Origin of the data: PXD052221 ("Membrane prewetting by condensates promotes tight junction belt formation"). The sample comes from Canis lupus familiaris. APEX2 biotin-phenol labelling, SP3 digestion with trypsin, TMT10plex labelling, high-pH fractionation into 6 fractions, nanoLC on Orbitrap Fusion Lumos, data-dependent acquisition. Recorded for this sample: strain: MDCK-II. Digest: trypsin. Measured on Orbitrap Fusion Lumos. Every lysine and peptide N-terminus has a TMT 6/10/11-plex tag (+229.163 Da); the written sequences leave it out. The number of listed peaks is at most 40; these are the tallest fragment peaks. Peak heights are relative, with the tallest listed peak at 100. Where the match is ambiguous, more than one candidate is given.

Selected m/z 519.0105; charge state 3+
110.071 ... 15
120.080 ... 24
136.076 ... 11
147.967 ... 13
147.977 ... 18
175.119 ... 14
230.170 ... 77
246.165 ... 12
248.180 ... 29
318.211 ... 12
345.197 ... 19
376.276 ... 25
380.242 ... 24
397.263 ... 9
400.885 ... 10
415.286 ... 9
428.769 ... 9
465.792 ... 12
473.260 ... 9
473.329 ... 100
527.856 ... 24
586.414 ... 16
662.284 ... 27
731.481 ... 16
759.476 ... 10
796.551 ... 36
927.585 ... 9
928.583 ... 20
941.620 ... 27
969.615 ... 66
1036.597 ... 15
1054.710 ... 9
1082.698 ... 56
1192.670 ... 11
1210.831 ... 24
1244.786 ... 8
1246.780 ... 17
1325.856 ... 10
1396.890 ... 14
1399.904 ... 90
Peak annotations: 230.17 intact tag | 345.20 b1+ | 376.28 y1+ | 380.24 b3++ | 415.29 internal GK | 428.77 b4++ | 473.33 y2+ | 586.41 y3+ | 731.48 a3+ | 759.48 b3+ | 796.55 y5+ | 941.62 a5+ | 969.62 b5+ | 1082.70 b6+ | 1210.83 y7+
Ranked matches:
* DGKPLLPK [99%]
Chemical formula: C64[13C]12H130N13[15N]3O17 | Calculated monoisotopic mass: 1554.0113 Da | Bond coverage: 6 of 7 | Protein: Calpastatin (CAST, A0A8C0N720) | Residues: 580-587 | Organism: Canis lupus | Observed mass: 1554.010 Da